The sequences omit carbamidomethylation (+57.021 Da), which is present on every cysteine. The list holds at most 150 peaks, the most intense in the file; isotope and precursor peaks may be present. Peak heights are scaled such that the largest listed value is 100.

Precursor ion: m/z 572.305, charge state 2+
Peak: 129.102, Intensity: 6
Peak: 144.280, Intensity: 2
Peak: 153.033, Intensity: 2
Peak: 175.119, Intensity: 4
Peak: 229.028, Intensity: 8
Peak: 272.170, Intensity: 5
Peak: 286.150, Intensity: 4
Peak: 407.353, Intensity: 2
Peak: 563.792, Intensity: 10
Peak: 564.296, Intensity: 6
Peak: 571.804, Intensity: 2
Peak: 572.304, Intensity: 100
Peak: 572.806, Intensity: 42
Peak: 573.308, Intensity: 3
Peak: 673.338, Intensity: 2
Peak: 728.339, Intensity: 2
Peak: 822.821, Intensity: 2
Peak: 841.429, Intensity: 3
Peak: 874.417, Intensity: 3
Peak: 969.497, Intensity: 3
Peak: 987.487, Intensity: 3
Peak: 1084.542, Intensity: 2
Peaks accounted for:
y1 +R 175.119
y5 673.338
y7 +SN 874.417
y8 +L 987.487
b6 728.339
b7 +I 841.429
b8 +Q 969.497
y2-NH3 286.150
p-NH3 2+ 563.792
p 2+ 572.304
p-NH3 2+ 13C 564.296
p 2+ 13C 572.806
p 2+ 13C2 573.308
Putative peptide: RLSNPCIQR
Confidence in the match: 99%
Also possible: none found
Mods: only the fixed ones
Calculated mass: 1142.5979 Da
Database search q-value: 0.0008
Protein: Isoform 2 of Pleckstrin homology domain-containing family A member 1 (PLEKHA1, Q9HB21-2)

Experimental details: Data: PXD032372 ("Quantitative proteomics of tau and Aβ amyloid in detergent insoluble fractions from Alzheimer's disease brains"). In terms of species, the sample is from Homo sapiens. Recorded for this sample: material: frontal cortex; clinical group: Alzheimer's disease. Proteins were digested with trypsin. The mass spectrometer used was Orbitrap Eclipse, with HCD as the fragmentation method.